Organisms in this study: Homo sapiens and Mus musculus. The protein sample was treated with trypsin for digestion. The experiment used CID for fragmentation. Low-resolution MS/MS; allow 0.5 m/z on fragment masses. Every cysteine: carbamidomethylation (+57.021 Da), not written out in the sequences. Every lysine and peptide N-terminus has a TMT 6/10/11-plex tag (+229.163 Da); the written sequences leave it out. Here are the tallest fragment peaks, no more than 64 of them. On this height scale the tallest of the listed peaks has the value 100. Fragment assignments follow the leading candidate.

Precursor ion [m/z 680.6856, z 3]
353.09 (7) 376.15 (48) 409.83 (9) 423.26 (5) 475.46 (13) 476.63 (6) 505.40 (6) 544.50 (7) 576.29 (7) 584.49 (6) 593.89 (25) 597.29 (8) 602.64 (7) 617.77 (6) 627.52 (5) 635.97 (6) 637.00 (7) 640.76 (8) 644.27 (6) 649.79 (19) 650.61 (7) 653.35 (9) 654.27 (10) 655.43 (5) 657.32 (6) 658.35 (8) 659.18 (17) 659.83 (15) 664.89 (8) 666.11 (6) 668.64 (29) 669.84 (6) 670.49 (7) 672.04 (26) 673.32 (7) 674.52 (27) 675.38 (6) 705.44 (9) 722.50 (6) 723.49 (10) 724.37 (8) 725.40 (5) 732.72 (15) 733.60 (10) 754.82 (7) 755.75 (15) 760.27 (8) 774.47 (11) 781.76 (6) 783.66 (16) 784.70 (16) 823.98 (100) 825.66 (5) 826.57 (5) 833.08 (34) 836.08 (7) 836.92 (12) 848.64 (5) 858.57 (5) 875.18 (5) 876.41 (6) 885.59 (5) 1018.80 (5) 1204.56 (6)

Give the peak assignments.
y1 (376.15), y2 (475.46), y9++ (659.18), y4-H2O (705.44), y4 or y10++ (723.49), b10++ (732.72), b11-H2O++ (774.47), b11++ (783.66), b12-H2O++ (823.98), b12++ (833.08), y12++ (848.64), b8 (1204.56)

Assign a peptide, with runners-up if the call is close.
DYSEMYSVIM[+15.9949]TVK (almost certain)